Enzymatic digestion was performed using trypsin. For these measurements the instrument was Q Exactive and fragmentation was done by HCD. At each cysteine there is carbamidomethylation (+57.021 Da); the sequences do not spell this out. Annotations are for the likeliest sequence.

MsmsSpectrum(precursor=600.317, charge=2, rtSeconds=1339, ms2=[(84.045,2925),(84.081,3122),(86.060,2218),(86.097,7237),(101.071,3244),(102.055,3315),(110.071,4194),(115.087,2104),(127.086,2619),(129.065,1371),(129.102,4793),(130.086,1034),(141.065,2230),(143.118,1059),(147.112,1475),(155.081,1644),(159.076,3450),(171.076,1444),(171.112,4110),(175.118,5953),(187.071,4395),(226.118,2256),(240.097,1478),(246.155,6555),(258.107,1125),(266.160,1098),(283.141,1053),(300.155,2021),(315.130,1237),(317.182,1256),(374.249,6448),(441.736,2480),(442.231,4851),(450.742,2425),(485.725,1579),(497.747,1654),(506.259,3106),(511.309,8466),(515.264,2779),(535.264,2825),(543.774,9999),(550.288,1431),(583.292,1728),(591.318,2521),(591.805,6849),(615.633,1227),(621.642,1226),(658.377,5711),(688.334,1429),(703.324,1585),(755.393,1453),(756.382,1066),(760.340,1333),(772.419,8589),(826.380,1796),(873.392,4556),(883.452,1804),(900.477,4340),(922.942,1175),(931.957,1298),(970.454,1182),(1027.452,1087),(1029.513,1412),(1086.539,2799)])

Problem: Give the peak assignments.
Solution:
- 543.774: y(9)²⁺
- 772.419: y(6)
- 511.309: y(4)
- 86.097: immonium L/I
- 591.805: precursor-NH3²⁺
- 246.155: y(2)
- 374.249: y(3)
- 175.118: y(1)
- 658.377: y(5)
- 442.231: y(7)-NH3²⁺
- 187.071: int. GE
- 900.477: y(7)
- 110.071: immonium H
- 171.112: b(2)
- 159.076: int. GE-CO
- 102.055: immonium E
- 101.071: immonium Q
- 84.081: immonium K-NH3
- 506.259: y(8)-H2O²⁺
- 84.045: immonium E-H2O
- 535.264: y(9)-NH3²⁺
- 1086.539: y(9)
- 515.264: y(8)²⁺
- 450.742: y(7)²⁺
- 300.155: b(3)
- 883.452: y(7)-NH3
- 826.380: b(7)
- 240.097: int. EQ-H2O
- 755.393: y(6)-NH3
- 1029.513: y(8)
- 315.130: int. GEQ
- 258.107: int. EQ
- 266.160: int. HK
- 143.118: a(2)

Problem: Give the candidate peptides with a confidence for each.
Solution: LGEQNFHKAR
Match probability: 99%

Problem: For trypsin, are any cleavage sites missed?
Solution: 1 found, after K8.

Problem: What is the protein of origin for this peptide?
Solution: Collagen alpha-2(VI) chain (COL6A2, P12110), residues 844 to 853.